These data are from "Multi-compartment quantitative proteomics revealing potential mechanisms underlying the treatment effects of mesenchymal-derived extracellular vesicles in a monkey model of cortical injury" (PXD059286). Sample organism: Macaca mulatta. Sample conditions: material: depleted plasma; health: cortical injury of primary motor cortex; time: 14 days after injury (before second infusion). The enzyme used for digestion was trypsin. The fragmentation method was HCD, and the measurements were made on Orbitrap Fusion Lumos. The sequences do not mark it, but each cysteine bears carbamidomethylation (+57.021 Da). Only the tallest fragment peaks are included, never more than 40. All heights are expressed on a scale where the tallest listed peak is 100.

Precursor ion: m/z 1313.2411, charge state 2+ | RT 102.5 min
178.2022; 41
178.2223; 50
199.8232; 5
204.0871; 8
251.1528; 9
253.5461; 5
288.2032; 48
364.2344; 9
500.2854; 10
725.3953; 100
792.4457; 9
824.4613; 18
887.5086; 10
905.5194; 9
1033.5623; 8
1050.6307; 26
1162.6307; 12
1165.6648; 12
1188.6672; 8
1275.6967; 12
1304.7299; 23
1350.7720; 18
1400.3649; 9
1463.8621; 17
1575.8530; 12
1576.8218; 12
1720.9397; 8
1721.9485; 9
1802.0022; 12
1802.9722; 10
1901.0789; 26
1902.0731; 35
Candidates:
- LHLEGNKLQELGKDLLVPQPDLR - 99%
Chemical formula: C117H197N33O35
Calculated mass: 2624.4650 Da
Precursor mass error: +1.0 ppm
Explained intensity: 75%
Fragment matches:
mz,ion
288.2032,y2 +LR
500.2854,y4 +PD
725.3953,y6 +PQ
824.4613,y7 +V
1050.6307,y9 +LL
1165.6648,y10 +D
1350.7720,y12 +GK
1463.8621,y13 +L
1720.9397,y15 +QE
251.1528,b2 +LH
364.2344,b3 +L
792.4457,b7
905.5194,b8 +L
1033.5623,b9 +Q
1162.6307,b10 +E
1275.6967,b11 +L
1575.8530,b14 +GKD
1802.0022,b16 +LL
1901.0789,b17 +V
887.5086,b8-H2O
1304.7299,precursor-NH3 2+
1721.9485,y15 13C
1902.0731,b17 13C